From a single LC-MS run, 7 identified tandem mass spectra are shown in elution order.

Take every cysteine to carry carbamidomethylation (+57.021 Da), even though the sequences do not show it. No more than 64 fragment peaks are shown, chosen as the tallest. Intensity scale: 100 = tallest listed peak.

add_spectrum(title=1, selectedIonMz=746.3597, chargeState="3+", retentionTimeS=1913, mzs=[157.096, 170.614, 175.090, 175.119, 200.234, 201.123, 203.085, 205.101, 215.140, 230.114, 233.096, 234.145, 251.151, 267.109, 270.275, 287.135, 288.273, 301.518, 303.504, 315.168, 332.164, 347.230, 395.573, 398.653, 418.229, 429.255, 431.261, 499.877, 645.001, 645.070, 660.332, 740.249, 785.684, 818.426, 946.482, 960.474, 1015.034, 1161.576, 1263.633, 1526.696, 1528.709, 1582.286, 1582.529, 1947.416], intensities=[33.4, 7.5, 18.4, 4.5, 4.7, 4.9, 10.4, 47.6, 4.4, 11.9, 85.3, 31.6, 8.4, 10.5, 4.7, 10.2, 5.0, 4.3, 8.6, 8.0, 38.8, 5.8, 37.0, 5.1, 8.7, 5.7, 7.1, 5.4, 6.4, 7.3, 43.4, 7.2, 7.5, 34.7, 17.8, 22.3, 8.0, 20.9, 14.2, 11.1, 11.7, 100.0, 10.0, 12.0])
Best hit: TMVIHENEDDLGRGGHELSK
P(correct): 0.90
Matched intensity: 27%
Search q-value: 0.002
Peak annotations:
234.145	y2
347.230	y3
233.096	b2
332.164	b3
205.101	a2
Probable co-eluting peptide: AMESQQASLEAEAK/2 at m/z 746.85, with b2 203.085, y4 418.229, y8 818.426, y9 946.482, y11 1161.576

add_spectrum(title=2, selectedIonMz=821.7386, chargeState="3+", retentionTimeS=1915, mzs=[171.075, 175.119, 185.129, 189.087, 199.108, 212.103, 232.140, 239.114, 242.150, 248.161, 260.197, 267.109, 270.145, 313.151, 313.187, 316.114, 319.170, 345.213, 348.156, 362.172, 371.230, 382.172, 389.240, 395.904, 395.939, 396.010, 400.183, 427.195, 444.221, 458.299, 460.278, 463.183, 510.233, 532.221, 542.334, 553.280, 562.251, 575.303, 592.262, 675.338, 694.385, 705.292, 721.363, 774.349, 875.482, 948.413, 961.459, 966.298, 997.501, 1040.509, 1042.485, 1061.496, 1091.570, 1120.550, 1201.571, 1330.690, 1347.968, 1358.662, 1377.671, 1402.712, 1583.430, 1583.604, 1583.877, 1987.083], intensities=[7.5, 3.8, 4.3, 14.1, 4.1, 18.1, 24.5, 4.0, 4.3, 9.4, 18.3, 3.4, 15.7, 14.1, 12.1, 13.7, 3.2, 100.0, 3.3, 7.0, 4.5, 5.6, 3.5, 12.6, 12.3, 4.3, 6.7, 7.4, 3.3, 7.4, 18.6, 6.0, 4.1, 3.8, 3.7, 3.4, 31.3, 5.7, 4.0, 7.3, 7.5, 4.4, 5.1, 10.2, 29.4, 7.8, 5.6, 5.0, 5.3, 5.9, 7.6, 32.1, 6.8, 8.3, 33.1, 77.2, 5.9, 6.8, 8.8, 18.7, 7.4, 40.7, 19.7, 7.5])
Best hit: STVSSTM(ox)HTLPNTSQSTQTIPTK
P(correct): 0.90
Matched intensity: 33%
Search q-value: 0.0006
Peak annotations:
248.161	y2
345.213	y3
458.299	y4
875.482	y8
1402.712	y13
189.087	b2
948.413	b9
1061.496	b10
171.075	b2-H2O
270.145	b3-H2O
997.501	b10-CH4SO
313.151	internal-PNT
400.183	internal-PNTS

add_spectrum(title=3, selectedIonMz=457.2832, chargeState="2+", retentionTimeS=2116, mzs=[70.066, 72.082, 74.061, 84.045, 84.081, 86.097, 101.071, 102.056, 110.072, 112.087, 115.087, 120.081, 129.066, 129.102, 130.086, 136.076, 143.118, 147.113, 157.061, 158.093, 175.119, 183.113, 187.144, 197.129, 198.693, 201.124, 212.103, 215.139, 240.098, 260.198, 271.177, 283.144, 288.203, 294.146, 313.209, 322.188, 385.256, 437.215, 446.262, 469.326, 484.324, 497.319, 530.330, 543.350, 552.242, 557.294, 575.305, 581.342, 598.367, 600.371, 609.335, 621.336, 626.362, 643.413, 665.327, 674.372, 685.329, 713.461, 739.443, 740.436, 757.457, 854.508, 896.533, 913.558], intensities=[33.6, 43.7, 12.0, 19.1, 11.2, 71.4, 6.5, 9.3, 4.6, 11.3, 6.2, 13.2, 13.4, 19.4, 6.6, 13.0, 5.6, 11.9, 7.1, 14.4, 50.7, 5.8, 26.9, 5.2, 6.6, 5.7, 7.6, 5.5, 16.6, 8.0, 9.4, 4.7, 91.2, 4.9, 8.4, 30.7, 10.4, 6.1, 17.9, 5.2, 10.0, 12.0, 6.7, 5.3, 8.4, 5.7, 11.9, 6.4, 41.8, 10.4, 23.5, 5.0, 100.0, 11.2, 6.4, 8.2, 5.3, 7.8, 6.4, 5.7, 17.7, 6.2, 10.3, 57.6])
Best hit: RNLLEIR
P(correct): 0.99
Matched intensity: 55%
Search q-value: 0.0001
Peak annotations:
175.119	y1
288.203	y2
530.330	y4
643.413	y5
757.457	y6
497.319	b4
626.362	b5
739.443	b6
158.093	y1-NH3
271.177	y2-NH3
313.209	y5-H2O++
740.436	y6-NH3
609.335	b5-NH3
469.326	a4
598.367	a5
913.558	parent
84.045	imm(E-H2O)
86.097	imm(L/I)
102.056	imm(E)
112.087	imm(R-NH3)

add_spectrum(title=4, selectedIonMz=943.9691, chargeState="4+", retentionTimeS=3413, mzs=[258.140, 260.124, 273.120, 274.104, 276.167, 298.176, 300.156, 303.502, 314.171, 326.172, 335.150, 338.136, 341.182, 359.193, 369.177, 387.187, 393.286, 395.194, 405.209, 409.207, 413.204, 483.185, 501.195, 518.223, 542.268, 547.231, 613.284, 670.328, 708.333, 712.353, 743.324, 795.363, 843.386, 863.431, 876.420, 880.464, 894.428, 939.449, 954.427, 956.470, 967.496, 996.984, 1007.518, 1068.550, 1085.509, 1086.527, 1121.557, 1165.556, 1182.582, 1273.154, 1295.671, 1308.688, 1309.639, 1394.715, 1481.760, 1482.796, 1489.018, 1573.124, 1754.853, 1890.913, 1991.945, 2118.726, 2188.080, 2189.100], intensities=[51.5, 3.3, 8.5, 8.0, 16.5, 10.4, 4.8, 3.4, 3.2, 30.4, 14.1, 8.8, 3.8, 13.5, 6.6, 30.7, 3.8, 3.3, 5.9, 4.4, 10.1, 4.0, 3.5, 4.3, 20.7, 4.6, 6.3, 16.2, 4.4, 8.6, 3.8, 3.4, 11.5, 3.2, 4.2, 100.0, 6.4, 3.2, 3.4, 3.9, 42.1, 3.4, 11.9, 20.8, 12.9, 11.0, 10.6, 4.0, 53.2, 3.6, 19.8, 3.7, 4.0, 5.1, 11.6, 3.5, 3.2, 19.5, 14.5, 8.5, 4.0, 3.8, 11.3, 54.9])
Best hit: SGLEPEVSSASNALEIPVTHGSESVLNTSPIQHETR
P(correct): 0.99
Matched intensity: 74%
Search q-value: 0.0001
Peak annotations:
276.167	y2
405.209	y3
542.268	y4
670.328	y5
880.464	y7
967.496	y8
1068.550	y9
1182.582	y10
1295.671	y11
1481.760	y13
1754.853	y16
996.984	y18++
2189.100	y20
258.140	b3
387.187	b4
613.284	b6
712.353	b7
863.431	y7-NH3
1165.556	y10-NH3
1086.527	y20-NH3++
369.177	b4-H2O
939.449	b10-H2O
359.193	a4
273.120	internal-ASN
274.104	internal-GSE
298.176	internal-PVT
300.156	internal-GLE
314.171	internal-ALE
326.172	internal-PEV
413.204	internal-PEVS

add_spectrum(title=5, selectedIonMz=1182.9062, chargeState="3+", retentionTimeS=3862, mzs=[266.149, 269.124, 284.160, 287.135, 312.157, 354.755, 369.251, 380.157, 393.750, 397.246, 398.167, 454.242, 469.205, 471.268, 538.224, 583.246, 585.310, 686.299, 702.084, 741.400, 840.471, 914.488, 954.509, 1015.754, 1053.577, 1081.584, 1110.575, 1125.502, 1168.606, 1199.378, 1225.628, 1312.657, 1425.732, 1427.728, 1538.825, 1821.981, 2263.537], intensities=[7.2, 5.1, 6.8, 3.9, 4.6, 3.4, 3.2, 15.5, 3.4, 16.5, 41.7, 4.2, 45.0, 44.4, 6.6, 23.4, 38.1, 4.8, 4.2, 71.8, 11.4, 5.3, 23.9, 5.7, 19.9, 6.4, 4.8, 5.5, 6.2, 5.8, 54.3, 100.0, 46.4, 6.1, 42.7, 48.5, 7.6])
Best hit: (pyro)-QASQANPVDSSAENQSQPSVLISGDVNVGVNPAQR
P(correct): 0.90
Matched intensity: 90%
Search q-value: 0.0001
Peak annotations:
471.268	y4
585.310	y5
741.400	y7
840.471	y8
954.509	y9
1053.577	y10
1168.606	y11
1225.628	y12
1312.657	y13
1425.732	y14
1538.825	y15
1821.981	y18
398.167	b4
469.205	b5
583.246	b6
454.242	y4-NH3
380.157	b4-H2O
266.149	internal-PSV-H2O
269.124	internal-ASQ-H2O
284.160	internal-PSV
287.135	internal-ASQ
312.157	internal-PVD
397.246	internal-PSVL

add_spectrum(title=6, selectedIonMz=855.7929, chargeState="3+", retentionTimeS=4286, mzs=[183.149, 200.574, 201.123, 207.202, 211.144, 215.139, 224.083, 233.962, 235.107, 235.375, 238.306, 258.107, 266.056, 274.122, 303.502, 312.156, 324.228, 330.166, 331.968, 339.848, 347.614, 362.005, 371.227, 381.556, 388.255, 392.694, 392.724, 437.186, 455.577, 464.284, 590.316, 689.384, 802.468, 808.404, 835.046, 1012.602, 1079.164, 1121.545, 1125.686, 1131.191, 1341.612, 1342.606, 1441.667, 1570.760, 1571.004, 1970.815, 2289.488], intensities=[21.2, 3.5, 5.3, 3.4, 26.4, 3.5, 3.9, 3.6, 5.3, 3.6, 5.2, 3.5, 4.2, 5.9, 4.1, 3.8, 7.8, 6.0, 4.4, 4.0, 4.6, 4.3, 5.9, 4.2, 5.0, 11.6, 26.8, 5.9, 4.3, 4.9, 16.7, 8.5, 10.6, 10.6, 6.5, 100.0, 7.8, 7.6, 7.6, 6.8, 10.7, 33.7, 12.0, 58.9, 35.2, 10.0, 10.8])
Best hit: LGVFSVHNADDGEVLPLIVSDQLK
P(correct): 0.90
Matched intensity: 31%
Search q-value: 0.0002
Peak annotations:
388.255	y3
590.316	y5
689.384	y6
802.468	y7
1012.602	y9
1125.686	y10
1341.612	b13
371.227	y3-NH3
324.228	internal-LPL

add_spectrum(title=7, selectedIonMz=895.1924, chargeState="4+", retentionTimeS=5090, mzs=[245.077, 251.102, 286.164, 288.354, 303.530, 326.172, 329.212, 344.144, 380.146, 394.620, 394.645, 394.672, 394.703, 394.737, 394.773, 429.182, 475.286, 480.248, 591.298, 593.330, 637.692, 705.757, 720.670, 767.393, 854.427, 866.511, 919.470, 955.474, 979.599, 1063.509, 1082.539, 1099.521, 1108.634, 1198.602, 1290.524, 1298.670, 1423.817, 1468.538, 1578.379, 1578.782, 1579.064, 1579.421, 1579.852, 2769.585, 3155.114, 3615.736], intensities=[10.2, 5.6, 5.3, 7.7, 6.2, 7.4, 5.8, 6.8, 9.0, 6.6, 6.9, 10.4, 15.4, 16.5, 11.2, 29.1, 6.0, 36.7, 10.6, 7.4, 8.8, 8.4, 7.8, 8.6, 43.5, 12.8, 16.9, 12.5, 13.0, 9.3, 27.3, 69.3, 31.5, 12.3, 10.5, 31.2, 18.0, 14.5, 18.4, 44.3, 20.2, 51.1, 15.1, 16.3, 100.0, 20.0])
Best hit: AAASGPLKGILEYTEDEVVSSDFVGSTSSSIFDAK
P(correct): 0.90
Matched intensity: 31%
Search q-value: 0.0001
Peak annotations:
480.248	y4
593.330	y5
767.393	y7
854.427	y8
955.474	y9
1099.521	y11
1198.602	y12
866.511	b10
979.599	b11
1108.634	b12
591.298	y12-NH3++
344.144	internal-DEV

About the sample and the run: The biological material was derived from Schistosoma mansoni. Sample details: material: esophageal fragment; time: adult, 45 days after mouse infection. The digesting enzyme was trypsin.